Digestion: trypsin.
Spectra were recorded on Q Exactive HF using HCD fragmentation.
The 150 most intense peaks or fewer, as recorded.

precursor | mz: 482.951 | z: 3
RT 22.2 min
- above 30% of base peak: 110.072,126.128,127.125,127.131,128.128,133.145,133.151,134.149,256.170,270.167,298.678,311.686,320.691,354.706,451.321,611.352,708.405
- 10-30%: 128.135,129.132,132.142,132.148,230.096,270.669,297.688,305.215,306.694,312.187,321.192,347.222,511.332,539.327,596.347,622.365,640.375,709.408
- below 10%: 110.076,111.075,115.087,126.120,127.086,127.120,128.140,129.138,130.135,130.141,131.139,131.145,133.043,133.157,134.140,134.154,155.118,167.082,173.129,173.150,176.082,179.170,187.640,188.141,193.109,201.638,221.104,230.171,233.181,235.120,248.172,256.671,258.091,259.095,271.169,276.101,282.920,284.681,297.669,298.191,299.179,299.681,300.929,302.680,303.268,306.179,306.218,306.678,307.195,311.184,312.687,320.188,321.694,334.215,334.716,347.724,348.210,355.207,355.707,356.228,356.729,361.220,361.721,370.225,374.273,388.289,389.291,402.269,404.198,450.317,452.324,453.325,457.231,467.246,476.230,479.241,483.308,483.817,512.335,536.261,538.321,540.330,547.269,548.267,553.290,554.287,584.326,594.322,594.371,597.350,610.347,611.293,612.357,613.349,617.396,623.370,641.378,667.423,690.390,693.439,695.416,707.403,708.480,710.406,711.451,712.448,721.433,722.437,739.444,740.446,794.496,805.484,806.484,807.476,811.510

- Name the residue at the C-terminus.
  Residue: lysine (K).

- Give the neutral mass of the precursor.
  Computed: 1445.831 Da. Method: (m/z − 1.00728) × 3.

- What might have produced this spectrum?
  * [TMTpro]-PHTVPC[Carbamidomethyl]K[TMTpro]: 0.98

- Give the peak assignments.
  451.321 [y1+], 611.352 [y2+], 306.179 [y2++], 708.405 [y3+], 354.706 [y3++], 807.476 [y4+], 402.269 [b1+], 539.327 [b2+], 270.167 [b2++], 640.375 [b3+], 320.691 [b3++], 739.444 [b4+], 370.225 [b4++], 594.322 [y2-NH3+], 297.669 [y2-NH3++], 690.390 [y3-H2O+], 622.365 [b3-H2O+], 311.686 [b3-H2O++], 721.433 [b4-H2O+], 361.220 [b4-H2O++], 374.273 [a1+], 511.332 [a2+], 711.451 [a4+], 230.096 [internal PC[Carbamidomethyl]-CO], 258.091 [internal PC[Carbamidomethyl]], 110.072 [imm H], 133.043 [imm C(cam)], 305.215 [tag ion], 126.120 [tag reporter], 126.128 [tag reporter], 127.120 [tag reporter], 127.125 [tag reporter], 127.131 [tag reporter], 128.128 [tag reporter], 128.135 [tag reporter], 128.140 [tag reporter], 129.132 [tag reporter], 129.138 [tag reporter], 130.135 [tag reporter], 130.141 [tag reporter], 131.139 [tag reporter], 131.145 [tag reporter], 132.142 [tag reporter], 132.148 [tag reporter], 133.145 [tag reporter], 133.151 [tag reporter], 133.157 [tag reporter], 134.140 [tag reporter], 134.149 [tag reporter], 134.154 [tag reporter], 111.075 [imm H iso1], 259.095 [internal PC[Carbamidomethyl] iso1], 270.669 [b2++ iso1], 271.169 [b2++ iso2], 306.218 [tag ion iso1], 306.678 [y2++ iso1], 312.187 [b3-H2O++ iso1], 312.687 [b3-H2O++ iso2], 321.192 [b3++ iso1], 321.694 [b3++ iso2], 355.207 [y3++ iso1], 355.707 [y3++ iso2], 361.721 [b4-H2O++ iso1], 452.324 [y1+ iso1], 453.325 [y1+ iso2], 512.335 [a2+ iso1], 540.330 [b2+ iso1], 612.357 [y2+ iso1], 623.370 [b3-H2O+ iso1], 641.378 [b3+ iso1], 709.408 [y3+ iso1], 710.406 [y3+ iso2], 712.448 [a4+ iso1], 722.437 [b4-H2O+ iso1], 740.446 [b4+ iso1]

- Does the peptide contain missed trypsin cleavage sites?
  Zero.